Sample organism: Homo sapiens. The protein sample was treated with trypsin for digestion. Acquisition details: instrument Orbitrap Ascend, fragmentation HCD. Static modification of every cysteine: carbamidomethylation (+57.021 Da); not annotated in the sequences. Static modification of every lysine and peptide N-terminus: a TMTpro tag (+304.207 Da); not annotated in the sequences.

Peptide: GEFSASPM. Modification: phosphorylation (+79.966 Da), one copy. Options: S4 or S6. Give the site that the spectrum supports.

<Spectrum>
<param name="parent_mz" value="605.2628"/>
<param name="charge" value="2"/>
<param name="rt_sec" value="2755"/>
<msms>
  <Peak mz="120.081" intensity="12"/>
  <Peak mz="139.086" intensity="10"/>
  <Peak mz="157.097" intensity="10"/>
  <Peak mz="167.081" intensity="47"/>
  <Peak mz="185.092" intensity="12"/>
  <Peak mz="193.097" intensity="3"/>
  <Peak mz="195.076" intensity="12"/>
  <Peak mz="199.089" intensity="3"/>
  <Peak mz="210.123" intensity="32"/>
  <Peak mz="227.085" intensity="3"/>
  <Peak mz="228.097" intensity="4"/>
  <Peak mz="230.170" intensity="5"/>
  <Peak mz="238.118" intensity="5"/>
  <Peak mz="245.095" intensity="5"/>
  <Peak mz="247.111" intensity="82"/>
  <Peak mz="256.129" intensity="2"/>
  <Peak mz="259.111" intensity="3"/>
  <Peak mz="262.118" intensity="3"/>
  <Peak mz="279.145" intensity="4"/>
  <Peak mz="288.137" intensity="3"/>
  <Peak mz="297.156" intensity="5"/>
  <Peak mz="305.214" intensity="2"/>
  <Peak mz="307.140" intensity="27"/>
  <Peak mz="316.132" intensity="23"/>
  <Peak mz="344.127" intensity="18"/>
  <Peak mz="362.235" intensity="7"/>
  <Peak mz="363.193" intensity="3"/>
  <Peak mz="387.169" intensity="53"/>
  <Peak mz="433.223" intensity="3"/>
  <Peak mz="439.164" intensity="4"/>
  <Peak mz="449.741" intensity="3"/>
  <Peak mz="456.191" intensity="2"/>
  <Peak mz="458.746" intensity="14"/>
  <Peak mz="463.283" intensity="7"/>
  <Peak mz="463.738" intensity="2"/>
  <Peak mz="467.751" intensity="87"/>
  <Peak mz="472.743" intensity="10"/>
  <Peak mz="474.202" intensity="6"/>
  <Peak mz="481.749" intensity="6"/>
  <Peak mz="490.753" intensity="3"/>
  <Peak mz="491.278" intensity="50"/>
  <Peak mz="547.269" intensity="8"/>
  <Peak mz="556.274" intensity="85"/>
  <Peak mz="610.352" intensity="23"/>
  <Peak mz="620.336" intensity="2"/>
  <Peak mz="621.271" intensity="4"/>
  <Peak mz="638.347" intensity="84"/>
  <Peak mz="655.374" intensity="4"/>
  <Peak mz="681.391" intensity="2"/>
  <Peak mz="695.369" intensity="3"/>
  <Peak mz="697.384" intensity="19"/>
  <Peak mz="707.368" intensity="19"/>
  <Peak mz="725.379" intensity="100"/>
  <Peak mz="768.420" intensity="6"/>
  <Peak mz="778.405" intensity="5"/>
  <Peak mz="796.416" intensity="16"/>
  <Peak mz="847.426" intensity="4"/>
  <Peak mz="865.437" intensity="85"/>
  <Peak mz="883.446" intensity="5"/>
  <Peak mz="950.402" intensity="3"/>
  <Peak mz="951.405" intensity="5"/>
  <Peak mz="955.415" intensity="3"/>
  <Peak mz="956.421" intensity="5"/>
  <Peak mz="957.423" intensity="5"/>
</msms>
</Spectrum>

The modification resides on S6; written in full, GEFSAS[Phospho]PM. Compatible with b_4 at 725.379 and b_5 at 796.416: S6. Not compatible: S4.

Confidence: firm, 99%
Matched peaks: 247.11 (y_2) | 362.24 (b_1) | 491.28 (b_2) | 638.35 (b_3) | 725.38 (b_4) | 796.42 (b_5) | 316.13 (y_3-H3PO4) | 387.17 (y_4-H3PO4) | 474.20 (y_5-H3PO4) | 621.27 (y_6-H3PO4) | 620.34 (b_3-H2O) | 707.37 (b_4-H2O) | 778.41 (b_5-H2O) | 865.44 (b_6-H3PO4) | 463.28 (a_2) | 610.35 (a_3) | 697.38 (a_4) | 768.42 (a_5) | 556.27 (prec-H3PO4++) | 120.08 (imm F) | 305.21 (intact tag)